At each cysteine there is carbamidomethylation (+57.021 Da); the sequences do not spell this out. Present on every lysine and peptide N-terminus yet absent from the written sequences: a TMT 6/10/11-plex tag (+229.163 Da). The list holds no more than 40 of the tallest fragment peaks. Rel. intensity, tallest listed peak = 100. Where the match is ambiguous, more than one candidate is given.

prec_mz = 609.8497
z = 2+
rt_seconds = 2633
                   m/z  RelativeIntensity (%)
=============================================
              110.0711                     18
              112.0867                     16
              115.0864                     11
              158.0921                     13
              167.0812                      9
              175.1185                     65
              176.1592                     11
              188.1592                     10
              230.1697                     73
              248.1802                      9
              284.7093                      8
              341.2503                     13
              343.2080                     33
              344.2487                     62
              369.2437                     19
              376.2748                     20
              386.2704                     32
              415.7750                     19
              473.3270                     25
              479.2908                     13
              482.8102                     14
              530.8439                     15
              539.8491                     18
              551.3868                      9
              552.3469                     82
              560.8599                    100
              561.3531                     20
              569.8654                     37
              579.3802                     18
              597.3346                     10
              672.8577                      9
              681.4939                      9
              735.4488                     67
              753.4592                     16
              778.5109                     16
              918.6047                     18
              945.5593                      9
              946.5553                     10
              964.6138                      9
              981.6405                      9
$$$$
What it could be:
1. RPLIS[Phospho]PAR	90%
Modified residues: phosphorylation on S5 | Calculated monoisotopic mass: 1217.6848 Da | Precursor error: -0.0 ppm | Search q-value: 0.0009 | Taxon: Homo sapiens | Measured neutral mass: 1217.685 Da | Residues the ladder does not order: P2-S5, P6-A7
Fragment matches: 112.0867 (imm. R-NH3); 158.0921 (y1-NH3); 175.1185 (y1); 230.1697 (cleaved tag); 343.2080 (y3); 386.2704 (b1); 560.8599 (precursor-H3PO4 2+); 579.3802 (b3-NH3); 735.4488 (y7-H3PO4); 778.5109 (b5-H3PO4)

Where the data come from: Origin (species): Homo sapiens. The sample: material: biliary tract cancer cells; strain: KKU-100; time: 30 min; extract: Fe(III)-IMAC phosphopeptide enrichment. Proteins were digested with trypsin. Mass spectrometer: Q Exactive.